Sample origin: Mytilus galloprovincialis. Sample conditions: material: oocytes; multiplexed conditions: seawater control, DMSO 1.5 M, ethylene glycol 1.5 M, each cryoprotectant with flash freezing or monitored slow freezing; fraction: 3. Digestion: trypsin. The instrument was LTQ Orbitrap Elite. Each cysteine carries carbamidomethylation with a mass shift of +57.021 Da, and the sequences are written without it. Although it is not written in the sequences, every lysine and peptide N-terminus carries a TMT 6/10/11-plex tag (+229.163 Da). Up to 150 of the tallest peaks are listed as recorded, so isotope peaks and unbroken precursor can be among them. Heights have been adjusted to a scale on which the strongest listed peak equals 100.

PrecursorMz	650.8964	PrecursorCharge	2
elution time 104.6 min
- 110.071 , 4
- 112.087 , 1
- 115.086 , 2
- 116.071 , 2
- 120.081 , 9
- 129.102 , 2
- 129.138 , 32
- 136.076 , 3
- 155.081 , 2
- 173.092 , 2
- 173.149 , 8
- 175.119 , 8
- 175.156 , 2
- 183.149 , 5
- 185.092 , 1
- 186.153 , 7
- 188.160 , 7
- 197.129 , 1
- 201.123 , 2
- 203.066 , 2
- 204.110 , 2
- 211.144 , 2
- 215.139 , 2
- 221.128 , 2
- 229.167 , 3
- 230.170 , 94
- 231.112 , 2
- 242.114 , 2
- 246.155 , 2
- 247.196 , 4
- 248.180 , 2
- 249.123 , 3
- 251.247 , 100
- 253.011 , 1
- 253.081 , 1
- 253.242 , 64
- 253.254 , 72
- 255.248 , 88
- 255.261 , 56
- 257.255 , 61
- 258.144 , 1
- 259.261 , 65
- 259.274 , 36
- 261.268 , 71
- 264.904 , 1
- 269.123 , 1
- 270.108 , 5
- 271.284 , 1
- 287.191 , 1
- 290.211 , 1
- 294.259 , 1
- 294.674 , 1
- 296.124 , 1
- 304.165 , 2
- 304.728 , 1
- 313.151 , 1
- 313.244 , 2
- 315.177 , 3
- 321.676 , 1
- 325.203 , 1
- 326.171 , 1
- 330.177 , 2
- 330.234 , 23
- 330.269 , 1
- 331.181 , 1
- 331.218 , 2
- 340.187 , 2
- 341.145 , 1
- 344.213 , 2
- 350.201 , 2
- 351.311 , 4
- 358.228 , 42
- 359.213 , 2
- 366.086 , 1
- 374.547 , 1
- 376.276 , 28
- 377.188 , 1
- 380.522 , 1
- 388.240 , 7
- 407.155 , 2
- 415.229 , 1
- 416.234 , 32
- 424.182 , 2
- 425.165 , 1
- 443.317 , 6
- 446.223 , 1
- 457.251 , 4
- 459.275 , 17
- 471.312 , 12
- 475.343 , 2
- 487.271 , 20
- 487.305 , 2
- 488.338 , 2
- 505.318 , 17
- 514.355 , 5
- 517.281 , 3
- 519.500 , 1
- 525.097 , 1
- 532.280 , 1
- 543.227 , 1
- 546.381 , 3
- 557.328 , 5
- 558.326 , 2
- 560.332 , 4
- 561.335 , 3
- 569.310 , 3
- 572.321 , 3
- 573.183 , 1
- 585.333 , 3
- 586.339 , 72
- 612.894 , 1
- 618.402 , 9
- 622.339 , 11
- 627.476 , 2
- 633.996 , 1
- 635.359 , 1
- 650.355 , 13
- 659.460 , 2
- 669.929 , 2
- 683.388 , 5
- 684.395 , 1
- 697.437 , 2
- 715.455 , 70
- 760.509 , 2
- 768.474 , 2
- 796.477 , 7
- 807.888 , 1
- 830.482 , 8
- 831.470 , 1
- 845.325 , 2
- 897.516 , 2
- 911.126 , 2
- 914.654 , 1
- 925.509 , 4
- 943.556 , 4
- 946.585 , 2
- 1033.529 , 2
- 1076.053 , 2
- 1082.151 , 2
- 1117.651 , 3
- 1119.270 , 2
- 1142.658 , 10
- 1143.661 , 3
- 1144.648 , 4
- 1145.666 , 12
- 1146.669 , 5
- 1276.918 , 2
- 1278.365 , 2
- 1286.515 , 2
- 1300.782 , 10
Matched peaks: 129.138 (reporter ion) | 230.170 (whole tag) | 326.171 (int LDP) | 330.234 (a1) | 340.187 (int PLE) | 358.228 (b1) | 376.276 (y1) | 443.317 (a2) | 471.312 (b2) | 487.305 (y2-H2O) | 505.318 (y2) | 569.310 (b3-NH3) | 586.339 (b3) | 618.402 (y3) | 683.388 (b4) | 684.395 (b4 iso1) | 715.455 (y4) | 796.477 (b5) | 830.482 (y5) | 1300.782 (prec)
Likeliest peptide: QLDPLEK, probability 0.99
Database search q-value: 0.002
Species: Mytilus galloprovincialis